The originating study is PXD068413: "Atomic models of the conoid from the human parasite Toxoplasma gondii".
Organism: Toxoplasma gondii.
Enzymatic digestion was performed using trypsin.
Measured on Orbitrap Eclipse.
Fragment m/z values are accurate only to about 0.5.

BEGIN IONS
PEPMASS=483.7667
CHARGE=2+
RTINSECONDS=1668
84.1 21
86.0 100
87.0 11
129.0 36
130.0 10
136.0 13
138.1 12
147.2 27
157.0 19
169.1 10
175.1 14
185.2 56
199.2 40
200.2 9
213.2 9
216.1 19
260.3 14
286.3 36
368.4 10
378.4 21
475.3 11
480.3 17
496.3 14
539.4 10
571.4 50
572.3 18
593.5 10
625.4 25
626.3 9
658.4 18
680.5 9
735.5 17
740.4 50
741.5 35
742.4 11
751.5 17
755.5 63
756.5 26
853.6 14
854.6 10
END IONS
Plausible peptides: {"TNASIGYLK": 0.99}
Mods: none
Chemical formula: C43H71N11O14
Calculated monoisotopic mass: 965.5182 Da
Precursor error: +0.7 ppm
Protein's organism: Toxoplasma gondii
Neutral mass: 965.519 Da
Peak annotations: 147.2 is y1, 260.3 is y2, 480.3 is y4, 593.5 is y5, 680.5 is y6, 751.5 is y7, 216.1 is b2, 86.0 is imm. L/I, 136.0 is imm. Y